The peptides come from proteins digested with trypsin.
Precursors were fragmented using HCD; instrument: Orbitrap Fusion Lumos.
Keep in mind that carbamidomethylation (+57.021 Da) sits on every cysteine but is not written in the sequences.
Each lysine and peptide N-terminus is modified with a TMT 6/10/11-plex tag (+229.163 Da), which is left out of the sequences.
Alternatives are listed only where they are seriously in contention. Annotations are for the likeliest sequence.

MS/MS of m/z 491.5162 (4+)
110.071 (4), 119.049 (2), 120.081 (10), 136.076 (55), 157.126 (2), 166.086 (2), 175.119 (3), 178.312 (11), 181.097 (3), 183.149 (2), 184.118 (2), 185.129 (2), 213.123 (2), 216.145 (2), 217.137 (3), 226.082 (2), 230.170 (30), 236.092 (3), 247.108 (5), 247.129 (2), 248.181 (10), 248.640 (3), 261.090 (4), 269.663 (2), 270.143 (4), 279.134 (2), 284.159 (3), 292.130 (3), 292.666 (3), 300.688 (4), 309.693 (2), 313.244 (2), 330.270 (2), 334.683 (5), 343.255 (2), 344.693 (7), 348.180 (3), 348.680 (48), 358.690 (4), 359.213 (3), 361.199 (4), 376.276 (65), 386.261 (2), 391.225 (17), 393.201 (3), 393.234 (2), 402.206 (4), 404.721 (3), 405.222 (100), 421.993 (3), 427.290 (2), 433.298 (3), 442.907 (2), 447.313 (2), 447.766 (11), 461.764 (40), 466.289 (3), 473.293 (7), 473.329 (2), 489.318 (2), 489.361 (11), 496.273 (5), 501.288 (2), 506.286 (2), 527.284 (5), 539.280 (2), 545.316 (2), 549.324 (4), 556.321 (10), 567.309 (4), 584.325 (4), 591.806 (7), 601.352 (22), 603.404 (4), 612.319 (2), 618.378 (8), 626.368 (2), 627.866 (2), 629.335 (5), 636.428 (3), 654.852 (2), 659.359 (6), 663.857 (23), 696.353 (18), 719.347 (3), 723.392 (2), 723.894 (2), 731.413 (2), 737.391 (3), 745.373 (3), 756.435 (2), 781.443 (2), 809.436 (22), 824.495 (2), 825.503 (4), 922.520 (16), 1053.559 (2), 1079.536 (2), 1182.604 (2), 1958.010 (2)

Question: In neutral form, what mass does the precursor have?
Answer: 1962.036 Da, i.e. (m/z − 1.00728) × 4.

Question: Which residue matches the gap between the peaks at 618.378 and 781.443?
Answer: That is a gap of 163.065, so it matches tyrosine (Y) (residue mass 163.063).

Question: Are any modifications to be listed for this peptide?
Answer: No.

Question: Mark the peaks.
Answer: 376.276 = y1; 618.378 = y3; 309.693 = y3++; 781.443 = y4; 391.225 = y4++; 359.213 = b1; 496.273 = b2; 248.640 = b2++; 567.309 = b3; 284.159 = b3++; 696.353 = b4; 348.680 = b4++; 809.436 = b5; 405.222 = b5++; 922.520 = b6; 461.764 = b6++; 1053.559 = b7; 527.284 = b7++; 1182.604 = b8; 591.806 = b8++; 473.293 = y2-NH3; 601.352 = y3-NH3; 261.090 = ME internal; 292.130 = YQ internal; 110.071 = imm(H); 136.076 = imm(Y); 230.170 = cleaved tag

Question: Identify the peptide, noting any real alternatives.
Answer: EHAELLMEYQNK
ID confidence: very strong, 99%
Close rivals: none

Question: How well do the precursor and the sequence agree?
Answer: Error +3.6 ppm vs. calculated m/z 491.5144.

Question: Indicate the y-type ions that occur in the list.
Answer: y1, y3 and y4.